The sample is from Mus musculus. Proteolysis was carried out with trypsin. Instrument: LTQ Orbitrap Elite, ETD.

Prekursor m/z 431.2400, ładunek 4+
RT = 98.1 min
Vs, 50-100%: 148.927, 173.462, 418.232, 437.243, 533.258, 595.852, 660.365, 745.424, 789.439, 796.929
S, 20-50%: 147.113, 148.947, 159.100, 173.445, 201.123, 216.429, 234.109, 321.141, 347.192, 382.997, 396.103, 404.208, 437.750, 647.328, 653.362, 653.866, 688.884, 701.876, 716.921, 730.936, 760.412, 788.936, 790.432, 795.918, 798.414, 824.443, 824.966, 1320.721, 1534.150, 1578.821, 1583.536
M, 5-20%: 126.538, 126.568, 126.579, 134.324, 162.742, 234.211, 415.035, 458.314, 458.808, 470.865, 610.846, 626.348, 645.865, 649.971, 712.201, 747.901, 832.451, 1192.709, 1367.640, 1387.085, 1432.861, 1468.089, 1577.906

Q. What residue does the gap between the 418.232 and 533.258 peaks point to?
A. A gap of 115.026 fits aspartate (D), residue mass 115.027.

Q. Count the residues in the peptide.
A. Its length is 15 residues.

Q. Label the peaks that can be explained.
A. c5 (533.258) | z10^2 (595.852) | c14^2 (796.929) | c8^2 (437.243) | c4 (418.232) | c12^2 (660.365) | z13^2 (745.424) | z14^2 iso1 (789.439) | z14^2 (788.936) | c13^2 (716.921) | z11^2 iso1 (653.866) | y1 (147.113) | z11^2 (653.362) | z12^2 (688.884) | z3 (404.208) | c2 (234.109) | c3 (347.192) | c11^2 (610.846)

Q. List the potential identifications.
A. ESLADRALLPHVLC(cam)K (0.99)